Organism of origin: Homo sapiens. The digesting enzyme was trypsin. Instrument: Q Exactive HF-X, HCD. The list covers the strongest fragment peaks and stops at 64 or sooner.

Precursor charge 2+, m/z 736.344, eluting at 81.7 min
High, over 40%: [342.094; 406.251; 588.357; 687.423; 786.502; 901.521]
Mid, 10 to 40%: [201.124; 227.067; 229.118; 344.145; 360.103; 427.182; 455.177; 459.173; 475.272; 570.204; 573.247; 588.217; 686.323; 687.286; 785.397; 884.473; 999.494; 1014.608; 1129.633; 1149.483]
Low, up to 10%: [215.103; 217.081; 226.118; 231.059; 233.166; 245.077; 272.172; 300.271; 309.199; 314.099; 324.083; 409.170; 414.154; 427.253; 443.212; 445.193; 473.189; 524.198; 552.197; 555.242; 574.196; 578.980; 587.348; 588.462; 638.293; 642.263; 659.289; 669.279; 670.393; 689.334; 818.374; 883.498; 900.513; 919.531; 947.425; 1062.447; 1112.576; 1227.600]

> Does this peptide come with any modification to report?
Yes, the following: phosphorylation on S9 and a heavy SILAC label on R12.

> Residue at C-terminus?
Arginine, written R.

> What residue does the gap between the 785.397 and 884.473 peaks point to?
The difference is 99.076, which corresponds to valine (V), residue mass 99.068.

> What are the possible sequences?
EDDLDVVLS(+79.97)PQR(+6.02)
Confidence: 99%
Other possibilities: nothing close

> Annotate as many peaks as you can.
int. DL-CO at 201.124, int. DV at 215.103, a2 at 217.081, int. PQ at 226.118, b2-H2O at 227.067, int. DL at 229.118, int. DD at 231.059, b2 at 245.077, y2 at 309.199, b3-H2O at 342.094, int. DDL at 344.145, b3 at 360.103, y3 at 406.251, int. LDVV at 427.253, int. DLDV at 443.212, a4 at 445.193, b4-H2O at 455.177, int. DDLD at 459.173, b4 at 473.189, y4-H3PO4 at 475.272, y4-H2O at 555.242, b5-H2O at 570.204, y4 at 573.247, b5 at 588.217, y5-H3PO4 at 588.357, a6 at 659.289, b6-H2O at 669.279, y5 at 686.323, b6 at 687.286, y6-H3PO4 at 687.423, y6 at 785.397, y7-H3PO4 at 786.502, y7 at 884.473, y8-H3PO4 at 901.521, y8 at 999.494, y9-H3PO4 at 1014.608, y9 at 1112.576, y10-H3PO4 at 1129.633, y10 at 1227.600

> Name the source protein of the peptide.
Eukaryotic translation initiation factor 4E transporter (EIF4ENIF1, Q9NRA8), residues 107 to 118.

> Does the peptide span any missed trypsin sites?
There are none.

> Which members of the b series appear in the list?
b2, b3, b4, b5 and b6.

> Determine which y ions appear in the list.
y2, y3, y4, y5, y6, y7, y8, y9 and y10.